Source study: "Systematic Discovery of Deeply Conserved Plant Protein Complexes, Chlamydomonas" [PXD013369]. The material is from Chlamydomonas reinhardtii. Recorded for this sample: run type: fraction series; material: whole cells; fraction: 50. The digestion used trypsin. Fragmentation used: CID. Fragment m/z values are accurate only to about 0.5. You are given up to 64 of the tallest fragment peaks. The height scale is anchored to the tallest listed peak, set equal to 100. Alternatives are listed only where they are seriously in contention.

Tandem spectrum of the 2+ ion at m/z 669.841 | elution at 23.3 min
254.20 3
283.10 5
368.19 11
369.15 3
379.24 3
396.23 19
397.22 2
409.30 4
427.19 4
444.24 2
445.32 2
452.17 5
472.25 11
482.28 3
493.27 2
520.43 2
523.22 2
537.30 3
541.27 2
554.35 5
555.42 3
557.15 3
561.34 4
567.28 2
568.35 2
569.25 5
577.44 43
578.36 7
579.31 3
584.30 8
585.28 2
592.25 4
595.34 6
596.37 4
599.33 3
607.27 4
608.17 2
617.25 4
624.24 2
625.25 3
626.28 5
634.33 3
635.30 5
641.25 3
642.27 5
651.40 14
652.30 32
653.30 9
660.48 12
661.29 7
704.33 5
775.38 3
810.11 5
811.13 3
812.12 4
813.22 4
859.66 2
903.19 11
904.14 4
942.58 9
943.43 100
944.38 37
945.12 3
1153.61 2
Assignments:
617.25 → y(6)
775.38 → y(8) +AS
943.43 → y(10) +PA
472.25 → y(10)++
1153.61 → y(12) +PI
577.44 → y(12)++
634.33 → y(13)++ +N
283.10 → b(3) +ANP
396.23 → b(4) +I
493.27 → b(5) +P
635.30 → b(7) +AA
427.19 → y(4)-H2O
599.33 → y(6)-H2O
368.19 → a(4)
660.48 → prec-H2O++
397.22 → b(4) 13C
944.38 → y(10) 13C
Peptide: ANPIPAASGN(+0.98)GNVR [90%]
Calculated mass: 1337.6688 Da
Matched intensity: 54%
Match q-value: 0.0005
Species: Chlamydomonas reinhardtii
Observed mass: 1337.667 Da
Stretches of unproven order: G9-R14